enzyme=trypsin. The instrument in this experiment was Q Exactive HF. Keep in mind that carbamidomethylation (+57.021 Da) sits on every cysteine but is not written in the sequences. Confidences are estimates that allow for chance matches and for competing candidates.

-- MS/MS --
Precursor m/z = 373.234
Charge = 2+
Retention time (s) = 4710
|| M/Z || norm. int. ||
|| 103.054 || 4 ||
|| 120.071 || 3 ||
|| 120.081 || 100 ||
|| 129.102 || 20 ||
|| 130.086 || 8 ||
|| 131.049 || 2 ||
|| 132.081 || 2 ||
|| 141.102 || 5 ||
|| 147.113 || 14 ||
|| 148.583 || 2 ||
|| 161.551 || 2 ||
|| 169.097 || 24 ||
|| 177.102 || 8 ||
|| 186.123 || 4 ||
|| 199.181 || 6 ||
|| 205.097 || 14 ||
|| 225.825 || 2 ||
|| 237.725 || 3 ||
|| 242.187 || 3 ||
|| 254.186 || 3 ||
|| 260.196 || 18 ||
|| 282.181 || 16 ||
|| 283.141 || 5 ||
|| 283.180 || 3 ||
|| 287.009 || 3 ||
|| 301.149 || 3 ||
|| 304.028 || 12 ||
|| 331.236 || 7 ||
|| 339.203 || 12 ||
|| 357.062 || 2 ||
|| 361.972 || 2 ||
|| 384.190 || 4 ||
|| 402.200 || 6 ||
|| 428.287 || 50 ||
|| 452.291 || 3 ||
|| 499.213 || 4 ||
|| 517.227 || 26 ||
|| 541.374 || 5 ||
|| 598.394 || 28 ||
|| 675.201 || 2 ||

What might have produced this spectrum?
FGLPAIK
Match confidence: 99%
Lower-ranked matches: none

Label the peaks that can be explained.
- 147.113: y1
- 260.196: y2
- 331.236: y3
- 428.287: y4
- 541.374: y5
- 598.394: y6
- 205.097: b2
- 129.102: y1-H2O
- 130.086: y1-NH3
- 242.187: y2-H2O
- 177.102: a2
- 141.102: int PA-CO
- 169.097: int PA
- 282.181: int LPA
- 339.203: int GLPA
- 120.081: Imm-F

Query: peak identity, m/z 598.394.
For m/z 598.394, the assignment is y6: the last 6 residues (GLPAIK), charge 1+.